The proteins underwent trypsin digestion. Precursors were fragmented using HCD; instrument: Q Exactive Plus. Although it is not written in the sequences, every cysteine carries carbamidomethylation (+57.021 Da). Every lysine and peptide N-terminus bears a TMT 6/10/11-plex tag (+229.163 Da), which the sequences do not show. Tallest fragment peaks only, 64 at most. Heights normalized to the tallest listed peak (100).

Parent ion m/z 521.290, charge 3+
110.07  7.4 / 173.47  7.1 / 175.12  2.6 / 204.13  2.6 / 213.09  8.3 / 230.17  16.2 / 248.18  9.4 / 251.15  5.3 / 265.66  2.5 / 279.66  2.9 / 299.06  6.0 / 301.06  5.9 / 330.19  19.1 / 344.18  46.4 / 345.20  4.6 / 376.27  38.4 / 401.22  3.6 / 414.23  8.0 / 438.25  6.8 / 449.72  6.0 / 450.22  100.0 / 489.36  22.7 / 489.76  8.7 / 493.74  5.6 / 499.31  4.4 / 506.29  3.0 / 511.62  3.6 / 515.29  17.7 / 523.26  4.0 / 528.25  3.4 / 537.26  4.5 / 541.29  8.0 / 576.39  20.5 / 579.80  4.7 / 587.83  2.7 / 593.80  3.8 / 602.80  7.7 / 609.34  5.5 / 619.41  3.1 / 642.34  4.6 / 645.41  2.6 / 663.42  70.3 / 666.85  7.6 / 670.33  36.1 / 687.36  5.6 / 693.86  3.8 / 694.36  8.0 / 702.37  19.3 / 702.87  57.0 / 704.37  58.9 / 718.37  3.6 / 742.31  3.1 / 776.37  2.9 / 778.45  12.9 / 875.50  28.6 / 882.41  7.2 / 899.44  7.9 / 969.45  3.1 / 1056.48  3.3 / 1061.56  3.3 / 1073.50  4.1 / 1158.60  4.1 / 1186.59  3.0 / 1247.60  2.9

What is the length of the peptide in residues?
10 residues long.

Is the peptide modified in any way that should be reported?
No, none.

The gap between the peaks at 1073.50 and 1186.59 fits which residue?
Between the peaks lies a gap of 113.09, matching leucine or isoleucine (L/I), for which the residue mass is 113.08.

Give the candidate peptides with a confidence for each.
DRGEPDSSLK, 99%

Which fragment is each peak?
213.09 (internal PD), 230.17 (cleaved tag), 251.15 (b(2)++), 279.66 (b(3)++), 344.18 (b(4)++), 345.20 (b(1)), 376.27 (y(1)), 438.25 (y(6)++), 450.22 (b(6)++), 489.36 (y(2)), 493.74 (b(7)++), 515.29 (p-H2O+++), 528.25 (b(8)-H2O++), 537.26 (b(8)++), 541.29 (b(3)-NH3), 576.39 (y(3)), 593.80 (b(9)++), 609.34 (y(9)++), 645.41 (y(4)-H2O), 663.42 (y(4)), 670.33 (b(4)-NH3), 687.36 (b(4)), 778.45 (y(5)), 875.50 (y(6)), 882.41 (b(6)-NH3), 899.44 (b(6)), 969.45 (b(7)-NH3), 1056.48 (b(8)-NH3), 1061.56 (y(8)), 1073.50 (b(8)), 1186.59 (b(9))